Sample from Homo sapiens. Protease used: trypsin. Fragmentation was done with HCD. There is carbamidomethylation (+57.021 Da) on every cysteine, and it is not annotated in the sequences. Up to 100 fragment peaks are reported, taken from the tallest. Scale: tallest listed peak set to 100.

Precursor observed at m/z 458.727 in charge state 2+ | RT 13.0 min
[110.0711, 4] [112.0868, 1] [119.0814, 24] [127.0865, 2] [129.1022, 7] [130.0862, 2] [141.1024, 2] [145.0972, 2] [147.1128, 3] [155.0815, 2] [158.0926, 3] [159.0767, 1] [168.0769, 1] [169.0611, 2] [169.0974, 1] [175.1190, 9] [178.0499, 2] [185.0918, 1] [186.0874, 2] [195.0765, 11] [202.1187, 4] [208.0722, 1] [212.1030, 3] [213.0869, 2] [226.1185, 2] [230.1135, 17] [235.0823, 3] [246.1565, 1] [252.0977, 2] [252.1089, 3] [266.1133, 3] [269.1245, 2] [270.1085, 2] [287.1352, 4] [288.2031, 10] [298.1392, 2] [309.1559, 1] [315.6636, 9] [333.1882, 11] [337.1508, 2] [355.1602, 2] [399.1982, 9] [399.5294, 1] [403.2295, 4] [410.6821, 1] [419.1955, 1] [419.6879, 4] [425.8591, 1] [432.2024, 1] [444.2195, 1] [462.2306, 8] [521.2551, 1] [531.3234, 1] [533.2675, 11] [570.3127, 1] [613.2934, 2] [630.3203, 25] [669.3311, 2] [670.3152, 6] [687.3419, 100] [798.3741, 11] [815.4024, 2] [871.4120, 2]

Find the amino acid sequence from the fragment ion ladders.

From precursor m/z 458.727 and charge 2+, the neutral mass comes to 915.439 Da.

In the y series, reading runs from the C-terminus and begins at water plus a proton (19.018):
y1 175.1190: +156.1012 = R
y2 246.1565: +71.0375 = A
y3 333.1882: +87.0317 = S
y4 462.2306: +129.0424 = E
y5 533.2675: +71.0369 = A
y6 630.3203: +97.0528 = P
y7 687.3419: +57.0216 = G
y8 815.4024: +128.0605 = Q
Delta (MH+ - last y): 101.04 = T

Reading from the N-terminal end, the b series starts at a proton (1.007):
b2 230.1135: +229.1062 = perhaps Q + T (order unknown)
b3 287.1352: +57.0217 = G

The spectrum is assigned to TQGPAESAR, calculated mass 915.441 Da.

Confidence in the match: 99%
Fragment ions:
* 175.1190 = y1
* 246.1565 = y2
* 333.1882 = y3
* 462.2306 = y4
* 533.2675 = y5
* 630.3203 = y6
* 315.6636 = y6 2+
* 687.3419 = y7
* 815.4024 = y8
* 230.1135 = b2
* 287.1352 = b3
* 158.0926 = y1-NH3
* 444.2195 = y4-H2O
* 613.2934 = y6-NH3
* 669.3311 = y7-H2O
* 670.3152 = y7-NH3
* 798.3741 = y8-NH3
* 399.1982 = y8-H2O 2+
* 212.1030 = b2-H2O
* 213.0869 = b2-NH3
* 269.1245 = b3-H2O
* 270.1085 = b3-NH3
* 202.1187 = a2
* 127.0865 = internal-GP-CO
* 141.1024 = internal-PA-CO
* 155.0815 = internal-GP
* 159.0767 = internal-SA
* 169.0974 = internal-PA
* 186.0874 = internal-QG
* 226.1185 = internal-GPA
* 298.1392 = internal-PAE
* 355.1602 = internal-GPAE
* 112.0868 = immonium R-NH3